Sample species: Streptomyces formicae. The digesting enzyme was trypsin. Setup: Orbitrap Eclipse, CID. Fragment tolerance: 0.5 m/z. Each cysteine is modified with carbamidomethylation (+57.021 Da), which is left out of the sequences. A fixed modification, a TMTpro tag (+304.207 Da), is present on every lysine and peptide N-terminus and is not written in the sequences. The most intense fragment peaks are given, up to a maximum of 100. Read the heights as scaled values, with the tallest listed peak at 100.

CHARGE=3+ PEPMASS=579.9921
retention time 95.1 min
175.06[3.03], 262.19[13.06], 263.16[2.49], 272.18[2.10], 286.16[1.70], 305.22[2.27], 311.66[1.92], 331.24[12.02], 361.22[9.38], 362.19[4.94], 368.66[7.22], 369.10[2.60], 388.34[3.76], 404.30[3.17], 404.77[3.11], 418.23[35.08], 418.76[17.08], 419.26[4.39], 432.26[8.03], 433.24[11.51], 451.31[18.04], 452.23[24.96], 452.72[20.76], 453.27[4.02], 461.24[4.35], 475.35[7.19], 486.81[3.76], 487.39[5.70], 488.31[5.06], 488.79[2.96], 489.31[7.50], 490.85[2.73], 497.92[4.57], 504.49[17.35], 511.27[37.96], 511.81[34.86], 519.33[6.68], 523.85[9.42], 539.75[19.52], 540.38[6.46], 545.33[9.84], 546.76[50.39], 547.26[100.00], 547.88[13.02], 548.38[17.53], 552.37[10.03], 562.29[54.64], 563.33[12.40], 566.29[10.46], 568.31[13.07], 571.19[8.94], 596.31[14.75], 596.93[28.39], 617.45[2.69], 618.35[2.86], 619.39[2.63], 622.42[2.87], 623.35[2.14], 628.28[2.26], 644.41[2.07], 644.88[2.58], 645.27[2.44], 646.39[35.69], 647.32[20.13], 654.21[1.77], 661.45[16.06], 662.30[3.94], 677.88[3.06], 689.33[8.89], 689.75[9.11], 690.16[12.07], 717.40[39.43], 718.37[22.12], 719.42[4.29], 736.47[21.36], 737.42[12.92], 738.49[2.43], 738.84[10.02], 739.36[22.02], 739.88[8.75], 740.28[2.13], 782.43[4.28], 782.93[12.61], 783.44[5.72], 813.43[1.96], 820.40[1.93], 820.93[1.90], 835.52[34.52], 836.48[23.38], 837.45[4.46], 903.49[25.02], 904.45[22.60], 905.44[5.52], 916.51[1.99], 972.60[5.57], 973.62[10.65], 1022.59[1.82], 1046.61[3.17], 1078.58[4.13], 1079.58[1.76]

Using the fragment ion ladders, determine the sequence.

A neutral mass of 1736.954 Da follows from the precursor at m/z 579.9921 with charge 3+.

y ladder from the C-terminus, baseline water + proton = 19.018:
y1 175.06: +156.04 = R
y2 262.19: +87.13 = S
y3 361.22: +99.03 = V
y4 432.26: +71.04 = A
y5 547.26: +115.00 = D
y6 646.39: +99.13 = V
y7 717.40: +71.01 = A
y8 903.49: +186.09 = W
The last y ion falls 834.47 short of MH+, which corresponds to residues not identified by this step

The b series is read from the N-terminus and starts from a proton (1.007):
b2 475.35: +474.34 = a gap, perhaps A + V, or G + L/I, after taking off the terminal +304.21
b3 622.42: +147.07 = F
b4 736.47: +114.05 = N
b5 835.52: +99.05 = V

These singly charged ions give only part of the sequence: [gap 474.34]FNVWAVDAVSR.

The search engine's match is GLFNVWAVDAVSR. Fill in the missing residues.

The gap of 474.34 is [TMTpro]-GL, calculated 474.313.
Total: 1736.953 Da calculated, 1736.954 Da from the precursor.

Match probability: 0.99
Labelled peaks: 175.06 y1 +R; 262.19 y2 +S; 361.22 y3 +V; 432.26 y4 +A; 547.26 y5 +D; 646.39 y6 +V; 717.40 y7 +A; 903.49 y8 +W; 452.23 y8 2+; 475.35 b2 +GL; 622.42 b3 +F; 736.47 b4 +N; 835.52 b5 +V; 418.23 b5 2+; 511.27 b6 2+ +W; 546.76 b7 2+ +A; 596.31 b8 2+ +V; 738.84 b11 2+ +DAV; 782.93 b12 2+ +S; 644.88 b9-H2O 2+; 689.33 b10 2+ or y12 2+; 718.37 y7 isotope; 737.42 b4 isotope; 836.48 b5 isotope